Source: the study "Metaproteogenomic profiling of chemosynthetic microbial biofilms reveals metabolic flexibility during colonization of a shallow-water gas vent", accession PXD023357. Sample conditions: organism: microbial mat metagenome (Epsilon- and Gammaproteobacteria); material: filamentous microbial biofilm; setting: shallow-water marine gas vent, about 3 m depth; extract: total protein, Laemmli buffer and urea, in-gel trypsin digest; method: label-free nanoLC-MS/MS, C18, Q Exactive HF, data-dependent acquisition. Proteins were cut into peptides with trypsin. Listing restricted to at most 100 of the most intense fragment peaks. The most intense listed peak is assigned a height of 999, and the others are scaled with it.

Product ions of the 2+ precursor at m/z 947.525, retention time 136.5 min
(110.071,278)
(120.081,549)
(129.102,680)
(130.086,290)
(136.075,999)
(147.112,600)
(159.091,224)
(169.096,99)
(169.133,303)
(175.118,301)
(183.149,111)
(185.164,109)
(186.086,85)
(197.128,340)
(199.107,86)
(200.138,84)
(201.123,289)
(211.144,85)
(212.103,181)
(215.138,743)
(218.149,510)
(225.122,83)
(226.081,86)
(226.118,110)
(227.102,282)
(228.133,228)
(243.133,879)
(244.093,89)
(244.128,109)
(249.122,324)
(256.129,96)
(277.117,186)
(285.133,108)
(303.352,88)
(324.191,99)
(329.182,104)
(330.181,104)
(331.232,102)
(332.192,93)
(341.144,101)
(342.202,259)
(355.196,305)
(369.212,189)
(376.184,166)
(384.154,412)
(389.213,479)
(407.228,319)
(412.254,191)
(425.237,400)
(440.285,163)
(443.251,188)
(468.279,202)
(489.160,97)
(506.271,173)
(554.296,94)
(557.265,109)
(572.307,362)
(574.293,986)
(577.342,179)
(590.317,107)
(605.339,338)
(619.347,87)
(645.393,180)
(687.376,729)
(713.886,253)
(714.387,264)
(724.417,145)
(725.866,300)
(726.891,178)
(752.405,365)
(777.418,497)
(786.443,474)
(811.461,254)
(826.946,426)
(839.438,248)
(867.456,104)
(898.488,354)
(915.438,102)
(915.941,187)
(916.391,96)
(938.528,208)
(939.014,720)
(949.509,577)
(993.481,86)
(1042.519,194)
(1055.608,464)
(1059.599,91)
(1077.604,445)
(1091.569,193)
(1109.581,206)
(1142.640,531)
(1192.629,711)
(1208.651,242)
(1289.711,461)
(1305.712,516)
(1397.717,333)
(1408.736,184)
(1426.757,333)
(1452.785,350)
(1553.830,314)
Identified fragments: 110.071 is imm(H), 120.081 is imm(F), 129.102 is y1-H2O, 130.086 is y1-NH3, 147.112 is y1, 169.133 is a2, 197.128 is b2, 200.138 is y2-H2O, 201.123 is y2-NH3, 218.149 is y2, 228.133 is int GGL, 256.129 is int PSA, 329.182 is int ALSG, 331.232 is y3, 355.196 is b4, 369.212 is int PSAI, 440.285 is a5, 468.279 is b5, 506.271 is int PSAIH, 577.342 is a6, 605.339 is b6, 645.393 is y7, 713.886 is y14(2+), 714.387 is y14(2+) 13C, 724.417 is a7, 725.866 is b15(2+), 752.405 is b7, 839.438 is b8, 939.014 is p-NH3(2+), 1055.608 is y11, 1142.640 is y12, 1289.711 is y13, 1426.757 is y14
Best candidate: VPSAIHFSPEALSGGLLAK - 99%
Theoretical neutral mass: 1893.0360 Da
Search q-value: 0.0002